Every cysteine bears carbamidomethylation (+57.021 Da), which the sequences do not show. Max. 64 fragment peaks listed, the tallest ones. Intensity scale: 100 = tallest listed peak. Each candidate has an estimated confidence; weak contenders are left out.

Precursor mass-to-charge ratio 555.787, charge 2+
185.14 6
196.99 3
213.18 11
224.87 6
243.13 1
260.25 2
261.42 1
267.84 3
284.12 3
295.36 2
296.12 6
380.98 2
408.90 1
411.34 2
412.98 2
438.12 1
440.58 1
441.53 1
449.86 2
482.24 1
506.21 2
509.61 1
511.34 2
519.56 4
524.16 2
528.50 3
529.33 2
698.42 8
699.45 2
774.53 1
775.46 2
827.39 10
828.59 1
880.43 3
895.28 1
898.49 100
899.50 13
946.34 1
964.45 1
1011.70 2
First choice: VIAEDTATYK (confidence 0.99)
Backbone bonds with an ion: 5 of 9
Fragment assignments: 185.14: a2, 213.18: b2, 284.12: b3, 411.34: y3, 528.50: b5, 698.42: y6, 699.45: y6 isotope, 827.39: y7, 828.59: y7 isotope, 880.43: y8-H2O, 898.49: y8, 899.50: y8 isotope

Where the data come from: Species of origin: Bacillus subtilis subsp. subtilis str. 168. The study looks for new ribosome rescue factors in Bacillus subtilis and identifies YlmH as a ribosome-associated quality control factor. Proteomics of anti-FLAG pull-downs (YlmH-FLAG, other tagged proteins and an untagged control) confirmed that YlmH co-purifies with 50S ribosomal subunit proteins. Conditions of this sample: strain: 168; material: cells; medium: LB; extract: anti-FLAG affinity pull-down, in-gel tryptic digest. Protein cleavage by trypsin. Acquisition instrument: Q Exactive Plus. Fragment tolerance: 0.5 m/z.